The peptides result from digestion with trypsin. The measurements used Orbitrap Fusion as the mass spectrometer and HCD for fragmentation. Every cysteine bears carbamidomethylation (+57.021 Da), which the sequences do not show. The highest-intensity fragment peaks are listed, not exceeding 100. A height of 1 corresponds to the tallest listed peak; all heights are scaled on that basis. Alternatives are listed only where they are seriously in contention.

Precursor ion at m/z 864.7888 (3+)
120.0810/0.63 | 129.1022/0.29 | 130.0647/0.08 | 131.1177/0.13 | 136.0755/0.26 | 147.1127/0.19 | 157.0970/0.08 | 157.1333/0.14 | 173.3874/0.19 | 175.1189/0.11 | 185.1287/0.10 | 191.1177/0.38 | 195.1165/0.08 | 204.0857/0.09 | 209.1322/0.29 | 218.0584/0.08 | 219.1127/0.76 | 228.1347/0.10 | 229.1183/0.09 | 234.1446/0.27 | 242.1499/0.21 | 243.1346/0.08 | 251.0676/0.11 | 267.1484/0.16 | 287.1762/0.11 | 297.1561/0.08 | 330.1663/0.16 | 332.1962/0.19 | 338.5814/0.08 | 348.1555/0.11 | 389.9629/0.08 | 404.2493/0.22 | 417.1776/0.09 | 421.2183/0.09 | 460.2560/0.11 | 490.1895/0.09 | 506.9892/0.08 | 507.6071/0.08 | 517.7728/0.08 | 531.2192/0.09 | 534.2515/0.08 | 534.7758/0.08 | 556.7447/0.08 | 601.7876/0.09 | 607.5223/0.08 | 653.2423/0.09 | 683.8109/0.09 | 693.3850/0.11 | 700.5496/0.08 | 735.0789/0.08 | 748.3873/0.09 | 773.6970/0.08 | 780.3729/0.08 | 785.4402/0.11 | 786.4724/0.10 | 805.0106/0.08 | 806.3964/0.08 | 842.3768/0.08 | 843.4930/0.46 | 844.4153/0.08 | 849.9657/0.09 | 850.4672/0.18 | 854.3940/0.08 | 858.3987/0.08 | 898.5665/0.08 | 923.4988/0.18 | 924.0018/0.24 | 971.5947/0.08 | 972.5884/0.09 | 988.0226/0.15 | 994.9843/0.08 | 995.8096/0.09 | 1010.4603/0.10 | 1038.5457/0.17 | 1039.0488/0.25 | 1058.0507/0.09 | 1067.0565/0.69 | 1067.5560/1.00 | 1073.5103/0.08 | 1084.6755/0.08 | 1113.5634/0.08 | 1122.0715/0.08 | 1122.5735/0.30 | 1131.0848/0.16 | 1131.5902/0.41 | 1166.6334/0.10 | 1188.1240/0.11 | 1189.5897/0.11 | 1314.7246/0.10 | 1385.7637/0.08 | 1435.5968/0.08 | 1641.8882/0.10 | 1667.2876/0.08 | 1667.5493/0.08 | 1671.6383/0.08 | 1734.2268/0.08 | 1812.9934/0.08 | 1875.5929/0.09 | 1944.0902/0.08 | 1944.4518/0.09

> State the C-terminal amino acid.
Lysine, K.

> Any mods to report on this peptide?
The answer is no.

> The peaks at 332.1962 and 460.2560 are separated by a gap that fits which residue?
A gap of 128.0598 fits glutamine (Q), residue mass 128.0586.

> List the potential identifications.
FAIQGTEFEALADDLKGPTAIAVSK, probability 99%

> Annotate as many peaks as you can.
mz,ion
147.1127,y1
234.1446,y2
404.2493,y4
786.4724,y8
843.4930,y9
971.5947,y10
1084.6755,y11
1314.7246,y13
1385.7637,y14
693.3850,y14++
785.4402,y16++
849.9657,y17++
923.4988,y18++
988.0226,y19++
1038.5457,y20++
1067.0565,y21++
1131.0848,y22++
219.1127,b2
332.1962,b3
460.2560,b4
129.1022,y1-H2O
1058.0507,y21-H2O++
1122.5735,y22-NH3++
1189.5897,b11-H2O
1122.0715,b22-NH3++
191.1177,a2
348.1555,internal FEA
120.0810,imm F
850.4672,y17++ isotope
924.0018,y18++ isotope
1039.0488,y20++ isotope
1067.5560,y21++ isotope
1131.5902,y22++ isotope